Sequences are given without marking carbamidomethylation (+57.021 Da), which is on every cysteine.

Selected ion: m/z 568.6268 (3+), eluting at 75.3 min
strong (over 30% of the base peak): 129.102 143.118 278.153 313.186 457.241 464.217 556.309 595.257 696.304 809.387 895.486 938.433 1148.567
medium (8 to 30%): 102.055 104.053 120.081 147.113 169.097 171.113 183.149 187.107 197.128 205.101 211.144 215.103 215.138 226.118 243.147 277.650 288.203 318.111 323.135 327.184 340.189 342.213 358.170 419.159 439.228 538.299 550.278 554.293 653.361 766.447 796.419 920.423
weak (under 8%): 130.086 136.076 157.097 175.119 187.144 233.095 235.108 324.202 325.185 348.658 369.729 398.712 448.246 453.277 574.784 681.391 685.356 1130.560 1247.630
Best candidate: VDNKVPIEITMGEMK
Chance of being right: 0.99
Chemical formula: C73H126N18O24S2
Precursor error: -2.8 ppm
Intensity explained: 79%
Protein match: NADP-dependent oxidoreductase domain-containing protein (AXG93_2789s1170, A0A176W814)
Residues: 127-141
Organism: Marchantia polymorpha
Precursor neutral mass: 1702.859 Da
Order not shown by the fragments: V1-D2, N3-K4, G12-E13
Peak labels:
mz,ion
147.113,y1+
278.153,y2+
464.217,y4+
595.257,y5+
696.304,y6+
348.658,y6++
809.387,y7+
938.433,y8+
1148.567,y10+
574.784,y10++
1247.630,y11+
215.103,b2+
457.241,b4+
556.309,b5+
653.361,b6+
327.184,b6++
766.447,b7+
895.486,b8+
448.246,b8++
129.102,y1-H2O+
130.086,y1-NH3+
920.423,y8-H2O+
1130.560,y10-H2O+
439.228,b4-H2O+
538.299,b5-H2O+
187.107,a2+
183.149,internal PI-CO
187.144,internal IT-CO
197.128,internal VP
205.101,internal TM-CO
211.144,internal PI
215.138,internal IT
233.095,internal TM
243.147,internal NK
318.111,internal MGE
340.189,internal PIE
342.213,internal NKV
358.170,internal DNK
419.159,internal TMGE
685.356,internal PIEITM
102.055,imm. E
104.053,imm. M

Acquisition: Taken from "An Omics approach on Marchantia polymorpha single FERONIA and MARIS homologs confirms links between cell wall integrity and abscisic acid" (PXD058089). Sample: Marchantia polymorpha. The sample: run type: fraction series; material: thallus with rhizoids; pooled conditions: Tak-1, Tak-2, Mpfer-1, Mpmri-1; extract: strong cation exchange fractionation; fraction: SCX fraction 7. Cleavage enzyme: trypsin. Fragmentation by HCD; spectra measured on Q Exactive Plus.